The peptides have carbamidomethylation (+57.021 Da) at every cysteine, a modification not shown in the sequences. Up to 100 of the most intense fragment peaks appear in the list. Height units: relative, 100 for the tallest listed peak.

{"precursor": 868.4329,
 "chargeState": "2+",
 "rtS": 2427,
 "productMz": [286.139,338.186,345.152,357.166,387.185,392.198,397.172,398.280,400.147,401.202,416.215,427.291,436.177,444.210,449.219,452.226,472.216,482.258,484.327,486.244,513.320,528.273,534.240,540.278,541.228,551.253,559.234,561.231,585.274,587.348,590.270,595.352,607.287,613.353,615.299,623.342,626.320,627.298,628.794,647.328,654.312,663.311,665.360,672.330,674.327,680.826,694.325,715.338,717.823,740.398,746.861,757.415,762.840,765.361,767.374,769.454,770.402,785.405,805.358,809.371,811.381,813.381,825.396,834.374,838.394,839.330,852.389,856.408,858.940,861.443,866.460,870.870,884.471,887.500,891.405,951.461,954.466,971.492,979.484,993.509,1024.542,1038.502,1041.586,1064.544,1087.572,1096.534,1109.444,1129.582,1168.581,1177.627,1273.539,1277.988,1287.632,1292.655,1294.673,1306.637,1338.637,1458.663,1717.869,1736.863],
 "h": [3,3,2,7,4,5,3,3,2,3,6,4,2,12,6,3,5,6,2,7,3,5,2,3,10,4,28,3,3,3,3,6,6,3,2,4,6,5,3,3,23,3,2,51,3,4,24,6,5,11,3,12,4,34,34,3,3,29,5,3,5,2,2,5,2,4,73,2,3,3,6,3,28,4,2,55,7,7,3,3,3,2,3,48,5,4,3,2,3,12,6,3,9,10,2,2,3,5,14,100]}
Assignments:
286.139: internal GLD
392.198: y3
416.215: a5
444.210: b5
449.219: y4
541.228: b6-H2O
559.234: b6
590.270: y6-NH3
607.287: y6
654.312: b7-H2O
672.330: b7
694.325: y7
757.415: a8
765.361: y8
785.405: b8
834.374: y9-H2O
852.389: y9
866.460: b9-H2O
884.471: b9
951.461: y10
1024.542: b11-H2O
1064.544: y11
1129.582: b12
1168.581: b13-H2O
1177.627: y12
1287.632: b14
1292.655: y13
Interpretation: SGEGLDLLVSASGTGNMK, probability 50% / SGEGLDLIVSASGTGNMK, probability 50%
I/L variants: identical fragment masses.
Observed mass: 1734.851 Da

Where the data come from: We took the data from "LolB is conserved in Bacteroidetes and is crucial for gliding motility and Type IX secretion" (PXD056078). This one is from Flavobacterium johnsoniae. The enzyme used for digestion was trypsin. Data acquired on timsTOF Pro.